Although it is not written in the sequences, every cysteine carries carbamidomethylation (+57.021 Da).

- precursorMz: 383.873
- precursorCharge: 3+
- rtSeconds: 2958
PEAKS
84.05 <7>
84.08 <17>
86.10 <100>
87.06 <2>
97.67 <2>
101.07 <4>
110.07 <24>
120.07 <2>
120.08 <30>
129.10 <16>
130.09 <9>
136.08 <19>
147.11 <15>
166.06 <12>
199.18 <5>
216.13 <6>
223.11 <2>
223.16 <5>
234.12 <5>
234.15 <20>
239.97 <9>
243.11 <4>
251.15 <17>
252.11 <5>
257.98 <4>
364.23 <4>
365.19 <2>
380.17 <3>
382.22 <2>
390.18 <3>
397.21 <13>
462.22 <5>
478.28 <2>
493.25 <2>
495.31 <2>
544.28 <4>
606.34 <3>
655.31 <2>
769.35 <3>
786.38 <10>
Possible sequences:
#1 IIHNQFYSK (confidence 99%)
Modified residues: none
Molecular formula: C54H80N14O14
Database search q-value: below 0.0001
Protein: LIM zinc-binding domain-containing protein (LtaPh_3003400, A0A640KMA2)
Protein positions: 156-164
Organism: Leishmania tarentolae
Precursor neutral mass: 1148.597 Da
Order taken from the database: none
Ion assignments: 84.05 is imm(Q-NH3) | 84.08 is imm(K-NH3) | 86.10 is imm(L/I) | 87.06 is imm(N) | 101.07 is imm(Q) | 110.07 is imm(H) | 120.08 is imm(F) | 129.10 is y1-H2O | 130.09 is y1-NH3 | 136.08 is imm(Y) | 147.11 is y1 | 199.18 is a2 | 216.13 is y2-H2O | 223.16 is internal IH-CO | 234.15 is y2 | 243.11 is internal NQ | 251.15 is internal IH | 252.11 is internal HN | 364.23 is b3 | 365.19 is internal IHN | 380.17 is internal HNQ | 390.18 is internal NQF | 397.21 is y3 | 462.22 is y7++ | 478.28 is b4 | 493.25 is b8-H2O++ | 544.28 is y4 | 606.34 is b5 | 655.31 is y5-NH3 | 769.35 is y6-NH3 | 786.38 is y6

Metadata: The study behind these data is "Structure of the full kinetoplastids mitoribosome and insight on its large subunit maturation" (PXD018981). The study's record names Leishmania tarentolae and Trypanosoma cruzi cruzi. Digestion was done with trypsin. Spectra were recorded on Q Exactive using HCD fragmentation.